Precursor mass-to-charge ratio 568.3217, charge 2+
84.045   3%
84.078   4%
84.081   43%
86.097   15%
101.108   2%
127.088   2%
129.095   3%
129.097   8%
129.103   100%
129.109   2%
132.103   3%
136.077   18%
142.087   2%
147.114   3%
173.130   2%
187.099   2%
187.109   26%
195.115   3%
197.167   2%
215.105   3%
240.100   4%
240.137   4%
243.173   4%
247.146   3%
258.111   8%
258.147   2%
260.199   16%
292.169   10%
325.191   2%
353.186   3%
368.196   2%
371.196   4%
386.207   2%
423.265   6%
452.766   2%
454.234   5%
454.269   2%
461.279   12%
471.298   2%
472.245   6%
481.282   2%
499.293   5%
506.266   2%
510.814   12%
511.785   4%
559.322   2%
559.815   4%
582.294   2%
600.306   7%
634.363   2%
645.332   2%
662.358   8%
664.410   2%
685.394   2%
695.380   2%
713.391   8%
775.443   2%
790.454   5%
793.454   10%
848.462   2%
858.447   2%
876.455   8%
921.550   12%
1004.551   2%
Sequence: DVKEQIYKL (prob. 99%)
Mods: none
Calculated mass: 1134.6285 Da
Precursor error: +0.3 ppm
Share of listed intensity explained: 63%
Bond coverage: 8 of 8
Organism: Homo sapiens
Neutral mass: 1134.629 Da
Annotated peaks:
y1 +L: 132.103
y2 +K: 260.199
y3 +Y: 423.265
y5 +QI: 664.410
y6 +E: 793.454
y7 +K: 921.550
y7^2: 461.279
y8^2 +V: 510.814
b2 +DV: 215.105
b4 +KE: 472.245
b5 +Q: 600.306
b6 +I: 713.391
b7 +Y: 876.455
b8 +K: 1004.551
y2-NH3: 243.173
y6-H2O: 775.443
y7-NH3^2: 452.766
b3-H2O: 325.191
b4-H2O: 454.234
b5-H2O: 582.294
b6-H2O: 695.380
b7-H2O: 858.447
a2: 187.109
a6: 685.394
a7: 848.462
p-H2O^2: 559.322
p-NH3^2: 559.815
EQ-H2O internal: 240.100
KE-H2O internal: 240.137
EQ internal: 258.111
KE internal: 258.147
YK internal: 292.169
EQI-H2O internal: 353.186
KEQ-H2O internal: 368.196
EQI internal: 371.196
KEQ internal: 386.207
KEQI internal: 499.293
imm. E-H2O: 84.045
imm. K-NH3: 84.081
imm. L/I: 86.097
imm. K: 101.108
imm. Y: 136.077

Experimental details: The sample is from Homo sapiens. Sample details: run type: fraction series; strain: SK-N-MC expressing HLA-A*02:01; material: cells; health: Ewing sarcoma; treatment: interferon gamma; dose: 100 IU/mL; time: 24 h; extract: HLA class I peptides (bb7.2 immunoprecipitation); fraction: 8. The analysis was done without digesting the sample with a protease. Fragmentation by HCD; spectra measured on Orbitrap Fusion.